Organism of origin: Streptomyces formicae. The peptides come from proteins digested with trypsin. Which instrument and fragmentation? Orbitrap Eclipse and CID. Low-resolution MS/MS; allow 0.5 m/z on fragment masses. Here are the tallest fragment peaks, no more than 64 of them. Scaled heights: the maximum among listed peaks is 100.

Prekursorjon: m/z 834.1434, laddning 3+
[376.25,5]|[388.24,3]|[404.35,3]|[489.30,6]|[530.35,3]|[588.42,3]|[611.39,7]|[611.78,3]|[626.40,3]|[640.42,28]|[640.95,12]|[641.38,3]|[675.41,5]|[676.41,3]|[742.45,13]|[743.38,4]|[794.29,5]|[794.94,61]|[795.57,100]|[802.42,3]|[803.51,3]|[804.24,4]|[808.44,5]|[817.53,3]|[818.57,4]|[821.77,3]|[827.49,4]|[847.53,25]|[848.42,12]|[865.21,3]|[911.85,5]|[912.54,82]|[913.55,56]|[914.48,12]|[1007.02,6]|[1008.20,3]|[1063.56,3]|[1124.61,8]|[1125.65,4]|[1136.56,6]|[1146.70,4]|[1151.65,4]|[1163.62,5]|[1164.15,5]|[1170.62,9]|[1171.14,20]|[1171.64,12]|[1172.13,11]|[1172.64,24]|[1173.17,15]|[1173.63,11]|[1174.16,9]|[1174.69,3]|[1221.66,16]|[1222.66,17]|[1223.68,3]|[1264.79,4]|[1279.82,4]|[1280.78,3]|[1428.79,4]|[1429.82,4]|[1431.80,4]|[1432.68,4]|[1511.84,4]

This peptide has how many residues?
The peptide is 17 residues long.

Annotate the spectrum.
912.54: y_8; 1124.61: y_10 +PD; 1221.66: y_11 +P; 611.39: y_11^2+; 827.49: y_12^2+ +K[+304.2071]; 376.25: b_1 +[+304.2071]-A; 489.30: b_2 +L; 675.41: b_3 +W; 847.53: b_5 +GD; 1279.82: b_6 +K[+304.2071]; 640.42: b_6^2+; 794.94: b_9^2+ +PPD; 1163.62: b_16^2+; 676.41: b_3 isotope; 848.42: b_5 isotope; 1125.65: y_10 isotope; 1280.78: b_6 isotope

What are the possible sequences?
[+304.2071]-ALWGDK[+304.2071]PPDPTQVAQIR (99%)

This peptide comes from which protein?
Oligopeptide transport system permease protein OppB (KY5_5212, A0A291QEK2), residues 37 to 53.